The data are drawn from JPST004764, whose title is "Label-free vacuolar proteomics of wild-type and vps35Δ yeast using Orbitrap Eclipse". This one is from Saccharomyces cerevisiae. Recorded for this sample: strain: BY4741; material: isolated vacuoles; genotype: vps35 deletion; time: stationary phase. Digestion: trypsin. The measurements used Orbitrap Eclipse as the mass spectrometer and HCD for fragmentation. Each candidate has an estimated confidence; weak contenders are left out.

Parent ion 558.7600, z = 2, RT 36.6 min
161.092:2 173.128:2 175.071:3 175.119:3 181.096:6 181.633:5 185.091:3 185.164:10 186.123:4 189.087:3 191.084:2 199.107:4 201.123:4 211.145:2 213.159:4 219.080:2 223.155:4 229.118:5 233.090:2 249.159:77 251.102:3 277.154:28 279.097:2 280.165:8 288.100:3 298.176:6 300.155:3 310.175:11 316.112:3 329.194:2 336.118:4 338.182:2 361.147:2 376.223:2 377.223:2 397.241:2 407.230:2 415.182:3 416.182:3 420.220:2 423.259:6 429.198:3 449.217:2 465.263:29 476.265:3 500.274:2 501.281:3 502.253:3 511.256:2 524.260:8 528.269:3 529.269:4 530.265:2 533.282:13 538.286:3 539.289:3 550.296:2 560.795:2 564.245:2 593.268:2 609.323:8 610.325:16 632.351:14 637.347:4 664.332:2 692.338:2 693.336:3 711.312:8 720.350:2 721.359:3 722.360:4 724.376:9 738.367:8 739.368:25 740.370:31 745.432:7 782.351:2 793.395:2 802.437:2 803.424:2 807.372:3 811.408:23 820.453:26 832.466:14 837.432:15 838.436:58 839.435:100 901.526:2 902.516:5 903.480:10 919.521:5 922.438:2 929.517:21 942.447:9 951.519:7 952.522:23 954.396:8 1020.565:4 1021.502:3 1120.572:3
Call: SSMSSLWYR
Confidence in the match: 0.90
Formula: C49H73N13O15S
Backbone bonds with an ion: 7 of 8
Taxon: Saccharomyces cerevisiae
Measured neutral mass: 1115.505 Da
Residues the ladder does not order: none
Ion assignments: 811.408 -> y6, 724.376 -> y5, 942.447 -> y7, 524.260 -> y3, 637.347 -> y4, 175.071 -> b2, 288.100 -> b3-H2O, 175.119 -> y1, 338.182 -> y2, 793.395 -> y6-H2O
Likely co-fragmented peptide: YLVEADLYK (2+), giving 277.154 -> b2, 310.175 -> y2, 376.223 -> b3, 423.259 -> y3, 538.286 -> y4, 609.323 -> y5, 738.367 -> y6, 837.432 -> y7